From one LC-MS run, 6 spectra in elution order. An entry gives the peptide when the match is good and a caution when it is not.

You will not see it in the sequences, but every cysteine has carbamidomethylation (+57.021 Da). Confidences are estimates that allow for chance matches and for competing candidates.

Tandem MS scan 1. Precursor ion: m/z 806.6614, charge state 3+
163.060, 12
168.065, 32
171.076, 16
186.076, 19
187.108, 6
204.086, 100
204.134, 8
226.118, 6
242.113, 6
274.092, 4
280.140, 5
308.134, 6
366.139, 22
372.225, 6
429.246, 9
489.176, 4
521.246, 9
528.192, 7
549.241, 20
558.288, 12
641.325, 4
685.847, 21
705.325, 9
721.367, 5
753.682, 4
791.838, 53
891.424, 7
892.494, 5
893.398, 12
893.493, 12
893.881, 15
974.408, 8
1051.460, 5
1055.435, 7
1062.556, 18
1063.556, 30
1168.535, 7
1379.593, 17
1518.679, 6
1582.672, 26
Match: DVNCSVM[Oxidation]GPQEK plus an N-glycan near 1038 Da; its composition is open
ID confidence: fairly high
Annotated peaks:
204.086 → ox HexNAc
791.838 → Y1 2+
168.065 → ox HexNAc-2H2O
1582.672 → Y1
366.139 → ox HexHexNAc
186.076 → ox HexNAc-H2O
1379.593 → Y0
558.288 → y5
705.325 → y6
974.408 → Y3 2+
528.192 → ox Hex2HexNAc
891.424 → y8
1055.435 → Y4 2+
226.118 → int. PQ
187.108 → a2
1051.460 → y9
489.176 → b4
641.325 → y6-CH4SO

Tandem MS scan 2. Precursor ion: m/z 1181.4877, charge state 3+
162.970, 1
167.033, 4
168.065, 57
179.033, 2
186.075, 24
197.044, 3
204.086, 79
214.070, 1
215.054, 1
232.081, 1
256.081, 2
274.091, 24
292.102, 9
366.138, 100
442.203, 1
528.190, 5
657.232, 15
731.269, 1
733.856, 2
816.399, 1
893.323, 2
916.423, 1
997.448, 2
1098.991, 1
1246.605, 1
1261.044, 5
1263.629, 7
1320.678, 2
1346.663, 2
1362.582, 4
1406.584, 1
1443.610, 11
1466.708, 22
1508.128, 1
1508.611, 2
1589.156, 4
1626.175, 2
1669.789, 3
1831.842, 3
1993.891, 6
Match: ANQQLN[Glycan:HexNAc5Hex6NeuAc1]FTEAK
ID confidence: fairly high
Precursor error: +1.8 ppm; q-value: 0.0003; Residues the ladder does not order: A1-Q4, L5-F7, T8-K11
Annotated peaks:
366.138 → ox HexHexNAc
204.086 → ox HexNAc
168.065 → ox HexNAc-2H2O
186.075 → ox HexNAc-H2O
274.091 → ox NeuAc-H2O
1466.708 → Y1
657.232 → ox HexHexNAcNeuAc
292.102 → ox NeuAc
1263.629 → Y0
1993.891 → Y4
528.190 → ox Hex2HexNAc
1831.842 → Y3
1669.789 → Y2
733.856 → Y1 2+
997.448 → Y4 2+
816.399 → b7
916.423 → Y3 2+
442.203 → b4

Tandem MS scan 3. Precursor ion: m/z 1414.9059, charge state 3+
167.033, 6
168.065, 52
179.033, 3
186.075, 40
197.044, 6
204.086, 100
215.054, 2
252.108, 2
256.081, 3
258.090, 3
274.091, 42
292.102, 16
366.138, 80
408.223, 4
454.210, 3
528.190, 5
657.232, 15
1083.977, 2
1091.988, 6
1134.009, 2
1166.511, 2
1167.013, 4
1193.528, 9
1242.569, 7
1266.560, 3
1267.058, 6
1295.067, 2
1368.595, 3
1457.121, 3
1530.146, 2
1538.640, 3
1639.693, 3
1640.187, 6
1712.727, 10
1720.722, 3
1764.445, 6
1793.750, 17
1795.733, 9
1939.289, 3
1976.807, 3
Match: unknown

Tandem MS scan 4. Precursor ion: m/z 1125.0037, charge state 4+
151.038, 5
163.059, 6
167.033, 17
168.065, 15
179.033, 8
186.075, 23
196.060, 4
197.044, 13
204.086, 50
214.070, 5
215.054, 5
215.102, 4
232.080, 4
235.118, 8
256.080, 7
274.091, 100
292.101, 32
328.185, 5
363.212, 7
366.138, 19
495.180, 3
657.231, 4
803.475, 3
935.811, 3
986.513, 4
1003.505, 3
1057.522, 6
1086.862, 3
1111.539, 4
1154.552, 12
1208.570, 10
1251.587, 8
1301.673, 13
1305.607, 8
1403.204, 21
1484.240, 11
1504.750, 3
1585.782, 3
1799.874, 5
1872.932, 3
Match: no confident match

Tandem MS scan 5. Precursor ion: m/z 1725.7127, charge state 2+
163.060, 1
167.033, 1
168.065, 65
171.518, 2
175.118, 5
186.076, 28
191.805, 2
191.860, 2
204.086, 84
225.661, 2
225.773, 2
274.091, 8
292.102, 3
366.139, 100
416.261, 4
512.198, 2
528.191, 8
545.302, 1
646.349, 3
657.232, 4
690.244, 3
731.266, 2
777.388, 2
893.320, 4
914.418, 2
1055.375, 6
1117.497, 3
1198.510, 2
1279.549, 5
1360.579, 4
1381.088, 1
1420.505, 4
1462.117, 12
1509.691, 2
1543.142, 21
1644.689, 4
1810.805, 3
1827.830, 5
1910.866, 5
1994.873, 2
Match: GTFTDCALANMTEQIR with an N-glycan of about 1623 Da, composition not settled
ID confidence: fairly high
Annotated peaks:
366.139 → ox HexHexNAc
204.086 → ox HexNAc
168.065 → ox HexNAc-2H2O
186.076 → ox HexNAc-H2O
528.191 → ox Hex2HexNAc
1279.549 → Y4 2+
1827.830 → Y0
175.118 → y1
1360.579 → Y5 2+
416.261 → y3
646.349 → y5
1117.497 → Y2 2+
777.388 → y6
914.418 → Y0 2+
545.302 → y4

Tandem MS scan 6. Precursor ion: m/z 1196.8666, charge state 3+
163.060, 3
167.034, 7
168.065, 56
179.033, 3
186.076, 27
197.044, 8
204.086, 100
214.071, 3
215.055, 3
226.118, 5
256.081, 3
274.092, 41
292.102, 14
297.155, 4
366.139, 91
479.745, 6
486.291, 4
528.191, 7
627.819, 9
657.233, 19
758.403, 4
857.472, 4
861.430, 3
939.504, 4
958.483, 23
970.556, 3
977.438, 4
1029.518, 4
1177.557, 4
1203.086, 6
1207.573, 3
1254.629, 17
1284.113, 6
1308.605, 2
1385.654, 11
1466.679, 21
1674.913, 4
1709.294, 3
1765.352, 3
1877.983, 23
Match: TQN[Glycan:HexNAc4Hex5NeuAc1]FTLLVQGSPELK
ID confidence: fairly high
Precursor error: +0.6 ppm; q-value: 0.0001; Residues the ladder does not order: T1-L6, Q9-S11, P12-K15
Annotated peaks:
204.086 → ox HexNAc
366.139 → ox HexHexNAc
168.065 → ox HexNAc-2H2O
274.092 → ox NeuAc-H2O
186.076 → ox HexNAc-H2O
1877.983 → Y1
657.233 → ox HexHexNAcNeuAc
292.102 → ox NeuAc
528.191 → ox Hex2HexNAc
1203.086 → Y4 2+
1284.113 → Y5 2+
1674.913 → Y0
939.504 → Y1 2+
486.291 → y4
758.403 → y7
857.472 → y8
970.556 → y9

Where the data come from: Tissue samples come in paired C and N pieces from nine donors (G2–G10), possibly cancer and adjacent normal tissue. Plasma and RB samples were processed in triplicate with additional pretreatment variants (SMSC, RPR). Digested with trypsin. The fragments were produced by HCD.